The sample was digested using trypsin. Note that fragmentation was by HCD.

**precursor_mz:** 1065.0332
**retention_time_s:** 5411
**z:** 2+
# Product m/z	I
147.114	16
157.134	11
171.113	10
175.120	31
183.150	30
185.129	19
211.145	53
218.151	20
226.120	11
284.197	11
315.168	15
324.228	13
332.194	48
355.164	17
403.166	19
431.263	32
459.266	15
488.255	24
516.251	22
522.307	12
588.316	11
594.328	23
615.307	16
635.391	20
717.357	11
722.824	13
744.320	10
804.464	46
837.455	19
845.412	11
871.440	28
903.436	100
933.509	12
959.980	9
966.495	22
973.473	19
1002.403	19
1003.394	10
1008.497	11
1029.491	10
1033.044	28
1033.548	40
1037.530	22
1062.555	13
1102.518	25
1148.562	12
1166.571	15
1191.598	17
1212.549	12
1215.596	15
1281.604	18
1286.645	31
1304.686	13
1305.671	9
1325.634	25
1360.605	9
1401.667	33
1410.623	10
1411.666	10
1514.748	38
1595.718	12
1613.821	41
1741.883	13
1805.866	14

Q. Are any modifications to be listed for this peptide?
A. The answer is yes: oxidation on M3.

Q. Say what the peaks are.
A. 175.120 [y1], 459.266 [y4], 588.316 [y5], 717.357 [y6], 845.412 [y7], 973.473 [y8], 1102.518 [y9], 1215.596 [y10], 1286.645 [y11], 1401.667 [y12], 1514.748 [y13], 1613.821 [y14], 403.166 [b4], 516.251 [b5], 171.113 [a2], 488.255 [a5]

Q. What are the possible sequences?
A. TPM[+15.9949]GIVLDALEQQEEGINR - 0.99